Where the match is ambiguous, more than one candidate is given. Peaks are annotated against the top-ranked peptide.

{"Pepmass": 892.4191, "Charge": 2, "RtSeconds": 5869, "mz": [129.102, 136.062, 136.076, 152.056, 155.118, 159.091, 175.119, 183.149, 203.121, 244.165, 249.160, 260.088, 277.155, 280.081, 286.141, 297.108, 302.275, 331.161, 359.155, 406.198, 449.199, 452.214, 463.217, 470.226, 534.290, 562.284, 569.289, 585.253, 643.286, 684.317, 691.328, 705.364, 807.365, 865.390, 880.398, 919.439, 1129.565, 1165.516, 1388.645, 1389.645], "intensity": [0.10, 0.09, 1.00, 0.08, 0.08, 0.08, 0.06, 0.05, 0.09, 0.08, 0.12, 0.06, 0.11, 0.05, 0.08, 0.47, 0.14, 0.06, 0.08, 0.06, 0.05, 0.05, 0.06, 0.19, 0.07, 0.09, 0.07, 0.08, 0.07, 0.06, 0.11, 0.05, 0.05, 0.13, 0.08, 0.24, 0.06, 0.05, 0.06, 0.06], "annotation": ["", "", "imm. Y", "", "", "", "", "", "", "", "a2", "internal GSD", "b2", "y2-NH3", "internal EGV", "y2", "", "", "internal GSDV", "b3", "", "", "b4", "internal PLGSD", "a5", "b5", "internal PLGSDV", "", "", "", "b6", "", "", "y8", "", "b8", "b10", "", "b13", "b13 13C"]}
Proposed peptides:
1) YLEGVELDPLGSDVYN[+0.9840] - probable, 90%
Modified residues: deamidation on N16; Elemental formula: C80H118N16O30; Calculated mass: 1782.8200 Da; Error: +2.1 ppm; Share of listed intensity explained: 69%; Cleavages seen: 9 of 15; Protein match: Uncharacterized protein (Esi_0019_0008, D8LH43); Residues: 235-250; Taxon: Ectocarpus siliculosus; Neutral mass: 1782.824 Da

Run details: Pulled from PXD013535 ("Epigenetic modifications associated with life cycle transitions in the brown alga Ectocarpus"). Origin (species): Ectocarpus siliculosus. Experimental condition: strain: Ec32; material: histones from isolated nuclei; extract: acid-extracted histones, SDS-PAGE gel band, protease digest. Enzymatic digestion was performed using trypsin. Acquisition details: instrument Q Exactive HF-X, fragmentation HCD.